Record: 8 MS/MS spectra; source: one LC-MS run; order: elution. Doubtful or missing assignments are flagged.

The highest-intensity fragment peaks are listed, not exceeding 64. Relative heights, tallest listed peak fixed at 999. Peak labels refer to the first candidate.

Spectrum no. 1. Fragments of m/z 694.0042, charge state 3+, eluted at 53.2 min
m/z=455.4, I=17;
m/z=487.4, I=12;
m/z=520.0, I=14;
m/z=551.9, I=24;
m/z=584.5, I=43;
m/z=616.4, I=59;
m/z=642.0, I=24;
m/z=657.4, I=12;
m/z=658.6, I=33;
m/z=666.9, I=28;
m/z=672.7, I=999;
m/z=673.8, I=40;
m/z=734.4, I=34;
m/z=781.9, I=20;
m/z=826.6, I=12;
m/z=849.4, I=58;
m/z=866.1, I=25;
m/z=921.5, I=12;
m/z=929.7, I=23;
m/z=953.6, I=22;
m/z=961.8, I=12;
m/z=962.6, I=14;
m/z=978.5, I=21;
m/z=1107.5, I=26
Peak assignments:
551.9	y8++
616.4	y9++
734.4	b5+
781.9	b11++
849.4	b6+
953.6	b14++
978.5	b7+
1107.5	b8+
Match: (tmt)-SSSQDDEEWLRPVM(ox)R
Estimated confidence: very likely, 90%
Calculated monoisotopic mass: 2078.9894 Da
Matched intensity: 17%
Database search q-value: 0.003
Specificity: one end was not made by the enzyme

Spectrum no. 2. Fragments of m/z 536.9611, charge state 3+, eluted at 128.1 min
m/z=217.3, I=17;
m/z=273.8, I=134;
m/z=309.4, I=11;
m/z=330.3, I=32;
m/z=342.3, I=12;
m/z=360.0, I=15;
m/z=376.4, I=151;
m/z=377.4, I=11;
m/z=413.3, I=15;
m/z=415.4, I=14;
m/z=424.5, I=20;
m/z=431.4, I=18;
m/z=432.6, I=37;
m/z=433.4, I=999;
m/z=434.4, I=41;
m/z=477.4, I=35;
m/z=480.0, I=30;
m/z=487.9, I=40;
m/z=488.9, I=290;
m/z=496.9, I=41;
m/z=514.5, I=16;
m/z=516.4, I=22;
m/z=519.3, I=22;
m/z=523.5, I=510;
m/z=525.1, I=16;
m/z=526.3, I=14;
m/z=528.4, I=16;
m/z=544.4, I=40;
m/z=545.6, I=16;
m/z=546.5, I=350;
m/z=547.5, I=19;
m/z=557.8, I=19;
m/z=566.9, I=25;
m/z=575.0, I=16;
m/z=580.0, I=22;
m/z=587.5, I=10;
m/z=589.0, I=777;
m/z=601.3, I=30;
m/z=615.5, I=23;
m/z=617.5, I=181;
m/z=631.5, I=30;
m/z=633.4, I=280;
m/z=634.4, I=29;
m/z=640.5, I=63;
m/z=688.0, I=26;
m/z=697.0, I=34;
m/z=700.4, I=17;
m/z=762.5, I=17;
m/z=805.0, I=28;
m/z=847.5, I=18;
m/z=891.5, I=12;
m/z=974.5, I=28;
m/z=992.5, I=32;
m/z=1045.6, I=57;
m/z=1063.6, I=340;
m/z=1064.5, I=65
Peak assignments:
273.8	y3++
330.3	b3+
376.4	y1+
377.4	y1+ M+1
433.4	y2+
434.4	y2+ M+1
477.4	b4+
480.0	y7-H2O++
487.9	b9-H2O++
488.9	y7++
496.9	b9++
516.4	b5-H2O+
523.5	b10-H2O++
546.5	y3+
547.5	y3+ M+1
566.9	y9++
580.0	b11-H2O++
589.0	b11++
615.5	b6-H2O+
617.5	y4+
631.5	y10-H2O++
633.4	b6+
634.4	b6+ M+1
640.5	y10++
688.0	y11-H2O++
697.0	y11++
762.5	b7+
891.5	b8+
974.5	b9-H2O+
992.5	b9+
1045.6	b10-H2O+
1063.6	b10+
1064.5	b10+ M+1
Match: TDIFGVEETAIGK(tmt)
Estimated confidence: near certain, 99%
Calculated monoisotopic mass: 1607.8609 Da
Matched intensity: 92%
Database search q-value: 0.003

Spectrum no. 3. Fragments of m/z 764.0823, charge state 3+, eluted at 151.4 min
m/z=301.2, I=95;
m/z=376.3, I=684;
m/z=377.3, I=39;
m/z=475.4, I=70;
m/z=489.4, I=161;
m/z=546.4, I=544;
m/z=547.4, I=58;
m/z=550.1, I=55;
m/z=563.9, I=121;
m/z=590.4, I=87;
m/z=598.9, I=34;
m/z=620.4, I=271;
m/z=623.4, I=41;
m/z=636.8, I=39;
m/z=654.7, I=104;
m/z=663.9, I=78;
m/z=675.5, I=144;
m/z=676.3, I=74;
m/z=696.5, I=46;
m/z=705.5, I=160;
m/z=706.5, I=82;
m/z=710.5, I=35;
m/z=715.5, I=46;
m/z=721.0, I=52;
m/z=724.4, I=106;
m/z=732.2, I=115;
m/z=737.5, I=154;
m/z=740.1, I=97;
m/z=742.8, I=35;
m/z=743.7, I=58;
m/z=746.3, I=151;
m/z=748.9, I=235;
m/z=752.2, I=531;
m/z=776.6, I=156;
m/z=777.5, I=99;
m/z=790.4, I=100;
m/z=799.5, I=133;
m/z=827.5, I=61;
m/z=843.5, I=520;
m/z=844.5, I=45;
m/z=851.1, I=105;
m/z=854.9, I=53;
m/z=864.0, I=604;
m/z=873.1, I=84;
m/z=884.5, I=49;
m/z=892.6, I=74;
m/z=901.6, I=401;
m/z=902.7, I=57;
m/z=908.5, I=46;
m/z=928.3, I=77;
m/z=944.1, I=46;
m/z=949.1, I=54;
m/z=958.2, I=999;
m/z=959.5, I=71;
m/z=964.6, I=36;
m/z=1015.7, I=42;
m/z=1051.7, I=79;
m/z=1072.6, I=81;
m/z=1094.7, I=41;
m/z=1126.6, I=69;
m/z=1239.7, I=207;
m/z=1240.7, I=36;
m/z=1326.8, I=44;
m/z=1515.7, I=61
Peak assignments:
376.3	y1+
377.3	y1+ M+1
489.4	y2+
546.4	y3+
547.4	y3+ M+1
563.9	b8++
620.4	b9++
663.9	b10++
675.5	y4+
676.3	y4+ M+1
705.5	b11-H2O++
715.5	b5+
724.4	y11++
748.9	b12-H2O++
776.6	y5+
777.5	y5+ M+1
799.5	b13-H2O++
843.5	b6+
844.5	b6+ M+1
864.0	b14-H2O++
873.1	b14++
892.6	b15-H2O++
901.6	b15++
949.1	b16-H2O++
958.2	b16++
964.6	y7+
1051.7	y8+
1126.6	b8+
1239.7	b9+
1240.7	b9+ M+1
1326.8	b10+
Match: (tmt)-IN(deam)GEAQPWLSTSTEGLK(tmt)
Estimated confidence: very likely, 90%
Calculated monoisotopic mass: 2289.2258 Da
Matched intensity: 70%
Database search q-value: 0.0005

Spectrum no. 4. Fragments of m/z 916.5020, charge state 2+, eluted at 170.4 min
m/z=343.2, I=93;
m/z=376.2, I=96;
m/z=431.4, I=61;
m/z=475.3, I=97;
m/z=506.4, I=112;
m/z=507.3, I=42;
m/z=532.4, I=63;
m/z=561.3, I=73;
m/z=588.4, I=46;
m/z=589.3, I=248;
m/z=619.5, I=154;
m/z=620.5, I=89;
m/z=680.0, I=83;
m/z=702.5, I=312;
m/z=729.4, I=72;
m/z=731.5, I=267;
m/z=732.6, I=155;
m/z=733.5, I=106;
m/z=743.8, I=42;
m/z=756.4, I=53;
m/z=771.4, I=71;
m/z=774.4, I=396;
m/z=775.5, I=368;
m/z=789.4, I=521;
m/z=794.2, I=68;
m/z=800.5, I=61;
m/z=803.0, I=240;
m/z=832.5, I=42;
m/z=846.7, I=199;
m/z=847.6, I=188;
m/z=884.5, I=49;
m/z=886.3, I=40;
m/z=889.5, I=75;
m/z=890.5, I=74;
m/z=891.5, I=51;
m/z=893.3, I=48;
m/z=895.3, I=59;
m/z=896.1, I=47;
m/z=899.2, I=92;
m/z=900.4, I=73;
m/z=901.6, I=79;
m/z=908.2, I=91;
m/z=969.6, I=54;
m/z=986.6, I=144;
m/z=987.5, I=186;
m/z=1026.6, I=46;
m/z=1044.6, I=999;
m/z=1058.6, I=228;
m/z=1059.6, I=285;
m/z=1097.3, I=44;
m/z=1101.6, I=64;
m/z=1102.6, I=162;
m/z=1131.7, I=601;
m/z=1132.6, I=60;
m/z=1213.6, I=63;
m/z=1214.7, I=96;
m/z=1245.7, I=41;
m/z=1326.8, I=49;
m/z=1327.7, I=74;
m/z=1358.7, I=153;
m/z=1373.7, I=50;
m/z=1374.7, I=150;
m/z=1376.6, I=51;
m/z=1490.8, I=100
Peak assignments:
343.2	b1+ or y2-H2O+
506.4	b2+
507.3	b2+ M+1
588.4	y4+
619.5	b3+
756.4	y6-H2O+
774.4	y6+
846.7	b5+
889.5	y7+
969.6	y8-NH3+
986.6	y8+
1058.6	b7+
1213.6	y10+
Match: (tmt)-LYLINPN(deam)GEVQWR
Estimated confidence: near certain, 99%
Calculated monoisotopic mass: 1830.9831 Da
Matched intensity: 19%
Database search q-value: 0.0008

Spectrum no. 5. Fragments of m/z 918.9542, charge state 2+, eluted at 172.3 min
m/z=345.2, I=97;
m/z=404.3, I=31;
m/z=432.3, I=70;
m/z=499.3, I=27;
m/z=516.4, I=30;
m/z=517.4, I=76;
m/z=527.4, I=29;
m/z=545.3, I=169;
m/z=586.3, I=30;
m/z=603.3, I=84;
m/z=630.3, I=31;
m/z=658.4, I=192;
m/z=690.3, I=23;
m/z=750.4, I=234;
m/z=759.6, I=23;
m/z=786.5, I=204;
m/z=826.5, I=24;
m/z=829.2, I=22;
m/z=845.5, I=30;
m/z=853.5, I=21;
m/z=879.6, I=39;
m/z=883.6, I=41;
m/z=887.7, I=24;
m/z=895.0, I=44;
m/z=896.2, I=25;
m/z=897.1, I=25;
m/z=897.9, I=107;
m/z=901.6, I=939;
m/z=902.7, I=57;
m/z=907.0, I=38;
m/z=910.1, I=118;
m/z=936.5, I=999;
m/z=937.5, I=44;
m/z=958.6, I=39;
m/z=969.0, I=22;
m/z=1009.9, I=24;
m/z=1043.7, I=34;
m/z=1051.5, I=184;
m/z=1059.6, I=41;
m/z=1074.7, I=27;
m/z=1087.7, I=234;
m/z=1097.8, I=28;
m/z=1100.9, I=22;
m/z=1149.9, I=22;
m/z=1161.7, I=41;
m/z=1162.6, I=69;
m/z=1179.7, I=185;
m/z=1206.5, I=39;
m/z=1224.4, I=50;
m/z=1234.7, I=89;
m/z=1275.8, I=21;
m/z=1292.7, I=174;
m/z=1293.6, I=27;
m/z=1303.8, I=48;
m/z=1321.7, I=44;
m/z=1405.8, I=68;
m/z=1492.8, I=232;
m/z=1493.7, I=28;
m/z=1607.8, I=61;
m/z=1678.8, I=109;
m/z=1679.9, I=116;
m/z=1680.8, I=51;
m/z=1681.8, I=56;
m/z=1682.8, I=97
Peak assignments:
345.2	b1+
404.3	a2+
432.3	b2+
499.3	y4-NH3+
516.4	y4+
517.4	a3+
527.4	b3-H2O+
545.3	b3+
586.3	y5-NH3+
603.3	y5+
658.4	b4+
750.4	y6+
786.5	b5+
879.6	y7+
883.6	b6-H2O+
901.6	b6+
902.7	b6+ M+1
910.1	prec-H2O++
936.5	y8+
937.5	y8+ M+1
958.6	b7+
1051.5	y9+
1059.6	a8+
1087.7	b8+
1161.7	y10-H2O+
1162.6	y10-NH3+
1179.7	y10+
1234.7	b9+
1292.7	y11+
1293.6	y11+ M+1
1303.8	b10-H2O+
1321.7	b10+
1405.8	y12+
1492.8	y13+
1493.7	y13+ M+1
Match: (tmt)-DSLLQDGEFSMD(-h2o)LR
Estimated confidence: likely, 70%

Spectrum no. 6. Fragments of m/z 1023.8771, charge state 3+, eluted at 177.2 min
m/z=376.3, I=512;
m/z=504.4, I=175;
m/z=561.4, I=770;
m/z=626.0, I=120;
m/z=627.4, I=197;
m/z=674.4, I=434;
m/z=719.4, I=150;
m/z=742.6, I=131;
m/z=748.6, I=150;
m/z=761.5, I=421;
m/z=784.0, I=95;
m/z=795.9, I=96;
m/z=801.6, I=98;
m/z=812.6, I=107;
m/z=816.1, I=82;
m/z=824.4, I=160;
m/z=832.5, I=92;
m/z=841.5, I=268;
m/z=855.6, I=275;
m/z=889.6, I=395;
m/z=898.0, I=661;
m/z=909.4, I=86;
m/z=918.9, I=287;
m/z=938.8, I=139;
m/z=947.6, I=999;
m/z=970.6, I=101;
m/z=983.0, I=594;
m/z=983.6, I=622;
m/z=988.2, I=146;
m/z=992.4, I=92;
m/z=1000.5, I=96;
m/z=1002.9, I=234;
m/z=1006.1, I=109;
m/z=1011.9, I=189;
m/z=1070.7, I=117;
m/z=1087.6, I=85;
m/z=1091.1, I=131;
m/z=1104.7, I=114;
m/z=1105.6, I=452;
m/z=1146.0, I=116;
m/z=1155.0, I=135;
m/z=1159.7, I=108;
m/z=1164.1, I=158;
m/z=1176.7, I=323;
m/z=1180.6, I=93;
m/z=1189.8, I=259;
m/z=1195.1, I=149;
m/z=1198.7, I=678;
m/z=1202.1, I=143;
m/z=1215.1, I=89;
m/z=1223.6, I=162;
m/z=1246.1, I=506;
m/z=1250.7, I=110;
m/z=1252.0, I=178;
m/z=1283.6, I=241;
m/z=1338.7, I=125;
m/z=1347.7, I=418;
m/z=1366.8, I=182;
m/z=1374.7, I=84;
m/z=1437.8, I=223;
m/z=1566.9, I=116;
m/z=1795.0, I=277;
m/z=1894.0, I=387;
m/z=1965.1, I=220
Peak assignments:
376.3	y1+
504.4	y2+
561.4	y3+
627.4	b4+
674.4	y4+
719.4	b13++
742.6	b5+
761.5	y5+
784.0	b14++
832.5	b15-H2O++
841.5	b15++
855.6	b6+
889.6	y6+
898.0	b16++
938.8	b17-H2O++
947.6	b17++
983.0	b18++
983.6	b7+
1000.5	y18++
1070.7	b8+
1087.6	y8-H2O+
1091.1	b20++
1105.6	y8+
1146.0	b21-H2O++
1155.0	b21++
1159.7	y9-NH3+
1176.7	y9+
1189.8	b22-H2O++
1198.7	b22++
1246.1	b23-H2O++
1283.6	b24++
1338.7	a12+ or b25-H2O++
1347.7	b25++
1366.8	b12+
1437.8	b13+
1566.9	b14+
1795.0	b16+
1894.0	b17+
1965.1	b18+
Match: (tmt)-GLQVDLQSD(-h2o)GAAAEDIVASEQSLGQK(tmt)
Estimated confidence: likely, 75%
Not ruled out: (tmt)-GLQVDLQS(-h2o)DGAAAEDIVASEQSLGQK(tmt) (long shot, 10%)
Positional isomers that this scan does not fully resolve.

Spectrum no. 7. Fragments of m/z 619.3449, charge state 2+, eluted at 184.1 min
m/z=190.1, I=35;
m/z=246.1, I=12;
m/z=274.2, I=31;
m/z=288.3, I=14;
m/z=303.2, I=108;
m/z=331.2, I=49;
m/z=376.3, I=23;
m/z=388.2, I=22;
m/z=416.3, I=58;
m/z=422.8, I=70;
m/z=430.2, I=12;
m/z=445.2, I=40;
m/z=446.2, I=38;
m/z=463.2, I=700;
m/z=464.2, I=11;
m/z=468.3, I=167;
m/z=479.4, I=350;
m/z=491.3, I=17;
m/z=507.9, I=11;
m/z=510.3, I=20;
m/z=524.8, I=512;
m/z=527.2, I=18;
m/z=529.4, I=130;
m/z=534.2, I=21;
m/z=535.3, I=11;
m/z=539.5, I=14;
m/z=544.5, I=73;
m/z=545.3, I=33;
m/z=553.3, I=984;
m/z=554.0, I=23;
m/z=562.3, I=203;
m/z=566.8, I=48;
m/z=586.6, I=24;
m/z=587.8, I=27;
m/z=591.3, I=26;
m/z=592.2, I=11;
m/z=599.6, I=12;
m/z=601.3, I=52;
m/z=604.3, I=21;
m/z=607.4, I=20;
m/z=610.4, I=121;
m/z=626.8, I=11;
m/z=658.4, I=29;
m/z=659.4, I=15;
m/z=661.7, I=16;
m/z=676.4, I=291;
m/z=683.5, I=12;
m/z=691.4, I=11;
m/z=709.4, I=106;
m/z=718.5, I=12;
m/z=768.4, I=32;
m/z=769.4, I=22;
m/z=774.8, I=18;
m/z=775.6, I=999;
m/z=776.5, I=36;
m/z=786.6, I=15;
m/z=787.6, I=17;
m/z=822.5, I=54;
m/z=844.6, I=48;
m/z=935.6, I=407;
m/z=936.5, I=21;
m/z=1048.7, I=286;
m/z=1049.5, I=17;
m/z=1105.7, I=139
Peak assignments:
190.1	y2+
303.2	y3+
416.3	b2+
445.2	y4-H2O+
463.2	y4+
464.2	y4+ M+1
529.4	b3+
562.3	y5+
610.4	prec-H2O++
658.4	b4-H2O+
659.4	b4-H2O+ M+1
676.4	b4+
709.4	y6+
775.6	b5+
776.5	b5+ M+1
822.5	y7+
935.6	b6+
936.5	b6+ M+1
1048.7	b7+
1049.5	b7+ M+1
1105.7	b8+
Match: (tmt)-SVLFVC(cam)LGN
Estimated confidence: near certain, 99%
Calculated monoisotopic mass: 1236.6739 Da
Matched intensity: 56%
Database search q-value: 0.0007
Specificity: one end was not made by the enzyme

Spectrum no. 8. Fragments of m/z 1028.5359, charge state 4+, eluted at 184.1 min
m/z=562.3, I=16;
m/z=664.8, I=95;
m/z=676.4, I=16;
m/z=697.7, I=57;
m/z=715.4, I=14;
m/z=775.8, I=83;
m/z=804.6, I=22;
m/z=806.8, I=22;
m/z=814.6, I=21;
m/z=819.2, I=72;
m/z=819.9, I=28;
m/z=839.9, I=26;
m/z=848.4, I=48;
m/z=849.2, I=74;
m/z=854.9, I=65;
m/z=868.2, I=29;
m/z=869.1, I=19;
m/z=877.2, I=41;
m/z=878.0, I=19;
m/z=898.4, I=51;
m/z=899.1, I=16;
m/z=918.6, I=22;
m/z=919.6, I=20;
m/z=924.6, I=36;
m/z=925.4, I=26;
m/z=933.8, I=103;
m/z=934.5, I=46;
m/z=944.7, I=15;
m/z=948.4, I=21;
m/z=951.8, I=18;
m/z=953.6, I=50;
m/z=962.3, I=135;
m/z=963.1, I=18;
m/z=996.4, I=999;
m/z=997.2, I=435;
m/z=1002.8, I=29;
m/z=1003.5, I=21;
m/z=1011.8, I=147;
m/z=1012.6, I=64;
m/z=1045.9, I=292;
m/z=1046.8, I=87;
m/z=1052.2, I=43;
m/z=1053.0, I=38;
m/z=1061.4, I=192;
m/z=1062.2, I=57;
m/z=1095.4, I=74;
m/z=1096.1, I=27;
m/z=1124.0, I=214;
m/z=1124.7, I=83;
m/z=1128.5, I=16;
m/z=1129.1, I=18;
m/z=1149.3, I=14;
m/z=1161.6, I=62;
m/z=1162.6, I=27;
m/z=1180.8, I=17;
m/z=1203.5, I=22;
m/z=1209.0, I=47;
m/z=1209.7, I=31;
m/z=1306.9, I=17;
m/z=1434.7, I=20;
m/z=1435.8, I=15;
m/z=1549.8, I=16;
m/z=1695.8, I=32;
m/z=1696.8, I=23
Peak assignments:
676.4	b5+
775.8	y12++
804.6	b6+
814.6	y5+
819.2	y13++
918.6	b7+
933.8	b17++ or y6-H2O+
934.5	y6-NH3+
962.3	b18++
996.4	y17++
1011.8	b19++
1045.9	y18++
1052.2	b20-H2O++
1061.4	b20++
1095.4	y19++
1124.0	y20++
1209.0	y22++
1695.8	b15+
1696.8	b15+ M+1
Match: (tmt)-GAGFNQNN(deam)GAGSENFGLGVVPVSASPSSVEVHPVLEK(tmt)
Estimated confidence: likely, 70%
Not ruled out: (tmt)-GAGFNQN(deam)NGAGSENFGLGVVPVSASPSSVEVHPVLEK(tmt) (long shot, 10%)
Positional isomers that this scan does not fully resolve.

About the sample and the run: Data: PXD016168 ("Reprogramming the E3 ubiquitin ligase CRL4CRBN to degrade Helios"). The biological source of the sample is Homo sapiens. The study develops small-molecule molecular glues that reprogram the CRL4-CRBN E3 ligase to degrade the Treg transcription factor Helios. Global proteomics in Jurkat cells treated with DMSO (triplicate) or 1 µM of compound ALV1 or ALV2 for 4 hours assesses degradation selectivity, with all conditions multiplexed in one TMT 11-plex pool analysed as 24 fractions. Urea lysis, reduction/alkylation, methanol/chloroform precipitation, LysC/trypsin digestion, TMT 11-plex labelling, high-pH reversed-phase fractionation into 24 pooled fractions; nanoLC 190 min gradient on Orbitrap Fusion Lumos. Digestion of the proteins employed trypsin. For these measurements the instrument was Orbitrap Fusion Lumos and fragmentation was done by CID. MS2 resolution: low (0.5 m/z tolerance).